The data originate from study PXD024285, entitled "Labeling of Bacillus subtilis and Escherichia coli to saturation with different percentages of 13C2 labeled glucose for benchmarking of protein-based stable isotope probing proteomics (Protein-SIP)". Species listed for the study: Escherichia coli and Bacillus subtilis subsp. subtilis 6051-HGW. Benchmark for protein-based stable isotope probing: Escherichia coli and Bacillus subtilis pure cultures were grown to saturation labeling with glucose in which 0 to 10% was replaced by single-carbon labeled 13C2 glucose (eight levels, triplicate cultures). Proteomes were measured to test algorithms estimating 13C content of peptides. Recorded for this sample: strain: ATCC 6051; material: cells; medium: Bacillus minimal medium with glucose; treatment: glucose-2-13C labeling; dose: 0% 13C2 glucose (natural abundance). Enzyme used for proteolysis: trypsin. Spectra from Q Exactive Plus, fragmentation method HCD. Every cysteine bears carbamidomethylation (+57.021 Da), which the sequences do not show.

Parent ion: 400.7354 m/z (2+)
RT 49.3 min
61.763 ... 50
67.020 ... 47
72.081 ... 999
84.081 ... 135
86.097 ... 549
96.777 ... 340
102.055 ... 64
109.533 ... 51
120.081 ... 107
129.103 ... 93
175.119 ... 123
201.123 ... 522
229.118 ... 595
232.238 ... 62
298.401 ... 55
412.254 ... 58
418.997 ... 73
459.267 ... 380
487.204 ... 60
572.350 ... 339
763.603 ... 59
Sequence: VEIGGGIR
Chance of being right: 90%
Not ruled out: none in contention
Calculated monoisotopic mass: 799.4552 Da
Precursor error: +1.3 ppm
Share of listed intensity explained: 75%
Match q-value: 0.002
From protein: 1-(5-phosphoribosyl)-5-[(5-phosphoribosylamino)methylideneamino] imidazole-4-carboxamide isomerase (hisA, O35006)
Protein's organism: Bacillus subtilis
Measured neutral mass: 799.456 Da
Peak annotations:
m/z 175.119: y1
m/z 459.267: y5
m/z 572.350: y6
m/z 229.118: b2
m/z 201.123: a2
m/z 72.081: immonium V
m/z 86.097: immonium L/I
m/z 102.055: immonium E